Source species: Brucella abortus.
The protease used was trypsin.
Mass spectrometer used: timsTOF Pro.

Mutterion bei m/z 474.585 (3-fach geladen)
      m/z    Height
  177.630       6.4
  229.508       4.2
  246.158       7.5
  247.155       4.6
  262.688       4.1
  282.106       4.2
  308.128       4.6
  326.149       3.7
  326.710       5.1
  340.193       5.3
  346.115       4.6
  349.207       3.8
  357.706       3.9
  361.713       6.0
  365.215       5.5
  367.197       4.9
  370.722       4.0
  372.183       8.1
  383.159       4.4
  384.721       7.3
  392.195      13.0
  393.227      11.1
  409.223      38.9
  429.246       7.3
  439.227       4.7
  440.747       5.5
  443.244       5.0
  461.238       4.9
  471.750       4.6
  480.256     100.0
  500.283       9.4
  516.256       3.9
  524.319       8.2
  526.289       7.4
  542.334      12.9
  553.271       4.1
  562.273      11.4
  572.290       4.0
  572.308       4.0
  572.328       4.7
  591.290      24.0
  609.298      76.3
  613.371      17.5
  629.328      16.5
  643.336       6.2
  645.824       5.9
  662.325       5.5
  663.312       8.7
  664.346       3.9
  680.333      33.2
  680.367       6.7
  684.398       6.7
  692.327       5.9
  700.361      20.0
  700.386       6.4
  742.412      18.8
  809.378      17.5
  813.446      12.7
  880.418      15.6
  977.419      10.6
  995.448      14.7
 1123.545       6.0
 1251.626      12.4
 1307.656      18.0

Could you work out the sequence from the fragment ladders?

Converting the precursor at m/z 474.585 (3+) to neutral mass gives 1420.733 Da.

Series: y; read from: C-terminus; start: water plus a proton (19.018):
y2 246.158: +227.140 = a gap that could be A + R, or L/I + N, or Q + V
y3 409.223: +163.065 = Y
y4 480.256: +71.033 = A
y5 609.298: +129.042 = E
y6 680.333: +71.035 = A
y7 809.378: +129.045 = E
y8 880.418: +71.040 = A
y9 995.448: +115.030 = D
y10 1123.545: +128.097 = K
y11 1251.626: +128.081 = K
Last y -> MH+ (whole peptide): 170.11 = a gap that could be A + V, or G + L/I

b ions, from the N-terminus, starting at a proton (1.007):
b ion 542.334: +541.327 = a gap, left open
b ion 613.371: +71.037 = A
b ion 742.412: +129.041 = E
b ion 813.446: +71.034 = A

Putting the steps together: [170.11 Da]KKDAEAEAY[227.140 Da]. This is not a full sequence.

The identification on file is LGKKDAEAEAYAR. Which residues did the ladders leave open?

Gap 170.11 -> LG (170.106)
Gap 227.140 -> AR (227.138)
Its calculated mass is 1420.731 Da, and the precursor gives 1420.733.

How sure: very strong, 99%
Explained peaks: 246.158: y2 | 409.223: y3 | 480.256: y4 | 609.298: y5 | 680.333: y6 | 809.378: y7 | 880.418: y8 | 995.448: y9 | 1123.545: y10 | 562.273: y10^2+ | 1251.626: y11 | 542.334: b5 | 613.371: b6 | 742.412: b7 | 813.446: b8 | 471.750: b9^2+ | 392.195: y3-NH3 | 591.290: y5-H2O | 662.325: y6-H2O | 663.312: y6-NH3 | 977.419: y9-H2O | 553.271: y10-H2O^2+ | 645.824: y12-H2O^2+ | 524.319: b5-H2O | 429.246: int. GKKD